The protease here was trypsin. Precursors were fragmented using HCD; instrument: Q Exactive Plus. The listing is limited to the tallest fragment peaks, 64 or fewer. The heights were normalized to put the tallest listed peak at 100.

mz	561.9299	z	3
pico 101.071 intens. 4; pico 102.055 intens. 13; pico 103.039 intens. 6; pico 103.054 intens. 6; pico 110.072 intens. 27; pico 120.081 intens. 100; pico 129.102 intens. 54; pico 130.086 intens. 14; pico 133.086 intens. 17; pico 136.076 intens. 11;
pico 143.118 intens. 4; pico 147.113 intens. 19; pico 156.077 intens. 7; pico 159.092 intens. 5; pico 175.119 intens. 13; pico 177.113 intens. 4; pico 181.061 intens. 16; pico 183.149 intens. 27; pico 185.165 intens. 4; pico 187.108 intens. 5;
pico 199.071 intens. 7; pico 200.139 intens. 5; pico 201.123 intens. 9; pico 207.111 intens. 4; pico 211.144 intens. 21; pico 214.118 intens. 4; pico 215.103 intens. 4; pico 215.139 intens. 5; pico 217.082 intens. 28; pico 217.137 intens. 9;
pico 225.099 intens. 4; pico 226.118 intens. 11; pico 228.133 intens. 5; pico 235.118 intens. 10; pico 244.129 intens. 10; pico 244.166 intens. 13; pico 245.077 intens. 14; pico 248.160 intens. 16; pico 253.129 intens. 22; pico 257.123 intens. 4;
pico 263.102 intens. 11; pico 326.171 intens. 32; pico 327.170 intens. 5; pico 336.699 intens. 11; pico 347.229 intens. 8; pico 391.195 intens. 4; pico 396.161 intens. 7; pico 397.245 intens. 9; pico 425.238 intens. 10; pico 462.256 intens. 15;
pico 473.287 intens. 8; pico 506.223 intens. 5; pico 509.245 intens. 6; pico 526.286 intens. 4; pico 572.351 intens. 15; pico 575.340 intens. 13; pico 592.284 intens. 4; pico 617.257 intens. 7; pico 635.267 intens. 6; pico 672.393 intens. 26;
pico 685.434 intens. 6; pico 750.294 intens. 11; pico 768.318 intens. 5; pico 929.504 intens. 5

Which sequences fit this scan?
DEDKFDFDPLDVTK 0.99

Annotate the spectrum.
102.055 [imm(E)]; 120.081 [imm(F)]; 129.102 [y1-18]; 130.086 [y1-17]; 147.113 [y1]; 217.082 [a2]; 245.077 [b2]; 248.160 [y2]; 326.171 [internal-DPL]; 336.699 [y6(2+)]; 347.229 [y3]; 391.195 [internal-DKF]; 425.238 [internal-PLDV]; 462.256 [y4]; 506.223 [internal-DKFD]; 526.286 [internal-PLDVT]; 575.340 [y5]; 617.257 [b5-18]; 635.267 [b5]; 672.393 [y6]; 750.294 [b6]

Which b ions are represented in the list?
b2, b5 and b6.

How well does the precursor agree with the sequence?
By calculation the m/z is 561.9298, which means an error of +0.2 ppm.